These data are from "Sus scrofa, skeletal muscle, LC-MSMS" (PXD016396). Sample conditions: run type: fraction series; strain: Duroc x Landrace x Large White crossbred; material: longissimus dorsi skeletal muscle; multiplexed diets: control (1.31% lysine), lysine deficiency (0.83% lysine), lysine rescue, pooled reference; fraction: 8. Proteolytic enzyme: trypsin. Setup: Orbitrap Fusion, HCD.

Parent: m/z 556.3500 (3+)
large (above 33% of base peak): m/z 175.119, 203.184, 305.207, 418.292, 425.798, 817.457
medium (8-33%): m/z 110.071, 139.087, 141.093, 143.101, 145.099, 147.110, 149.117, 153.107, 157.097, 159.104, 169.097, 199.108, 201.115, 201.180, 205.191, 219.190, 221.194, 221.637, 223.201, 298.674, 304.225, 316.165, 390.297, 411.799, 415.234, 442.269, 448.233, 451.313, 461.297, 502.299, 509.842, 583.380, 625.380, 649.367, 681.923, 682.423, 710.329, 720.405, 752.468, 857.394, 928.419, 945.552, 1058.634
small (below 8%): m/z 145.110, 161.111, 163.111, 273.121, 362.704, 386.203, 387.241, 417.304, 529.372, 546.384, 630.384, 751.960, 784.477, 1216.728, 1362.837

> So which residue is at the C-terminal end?
R, arginine.

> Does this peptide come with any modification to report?
Yes. Modification entry: an iTRAQ 8-plex tag on the N-terminus and an iTRAQ 8-plex tag on K2.

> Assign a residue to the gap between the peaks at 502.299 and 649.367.
For a gap of 147.068, the match is phenylalanine (F), with residue mass 147.068.

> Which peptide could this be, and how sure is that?
1. (itraq8)-LK(itraq8)PAFVLDR, probability 0.99

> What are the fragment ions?
175.119 -> y(1); 273.121 -> y(2)-NH3; 316.165 -> int. PAF; 386.203 -> y(3)-NH3; 390.297 -> a(1); 415.234 -> int. PAFV; 418.292 -> b(1); 425.798 -> b(2)^2; 502.299 -> y(4); 509.842 -> b(4)^2; 583.380 -> b(5)^2; 625.380 -> y(8)^2; 649.367 -> y(5); 720.405 -> y(6); 817.457 -> y(7)